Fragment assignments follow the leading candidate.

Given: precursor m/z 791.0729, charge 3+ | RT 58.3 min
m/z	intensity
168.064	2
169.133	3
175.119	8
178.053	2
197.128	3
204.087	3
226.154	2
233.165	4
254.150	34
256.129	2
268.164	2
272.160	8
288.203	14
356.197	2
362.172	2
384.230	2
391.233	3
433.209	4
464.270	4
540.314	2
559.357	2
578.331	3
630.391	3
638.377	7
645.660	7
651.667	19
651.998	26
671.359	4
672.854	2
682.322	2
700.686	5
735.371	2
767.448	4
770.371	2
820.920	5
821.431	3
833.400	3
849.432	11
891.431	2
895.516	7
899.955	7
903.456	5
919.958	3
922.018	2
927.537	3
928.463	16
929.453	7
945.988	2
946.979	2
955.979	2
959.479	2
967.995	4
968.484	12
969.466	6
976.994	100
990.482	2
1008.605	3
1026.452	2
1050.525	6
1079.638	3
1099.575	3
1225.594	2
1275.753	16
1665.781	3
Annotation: 175.119: y1; 288.203: y2; 927.537: y8; 464.270: y8^2+; 578.331: y10^2+; 671.359: y12^2+; 820.920: y15^2+; 849.432: y16^2+; 899.955: y17^2+; 928.463: y18^2+; 976.994: y19^2+; 1050.525: y20^2+; 700.686: y20^3+; 272.160: b3; 919.958: y18-NH3^2+; 967.995: y19-H2O^2+; 968.484: y19-NH3^2+; 254.150: b3-H2O; 969.466: b20-NH3^2+; 256.129: int PGT; 821.431: y15^2+ isotope
Possible sequences:
* GTLFPGTGGNQGEVESPLRGEIR, 99%
Formula: C101H163N31O35
Intensity explained: 59%
Order not fixed by the main ion series: G1-L3, G9-Q11, G12-E13, V14-E15, S16-E21

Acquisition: Biological source: Coriolopsis gallica. Experimental condition: strain: CLBE55 (BRFM 3473); material: culture supernatant (secretome); medium: M7 medium with 300 µM CuSO4. Enzyme: trypsin. The experiment used Q Exactive HF as its mass spectrometer.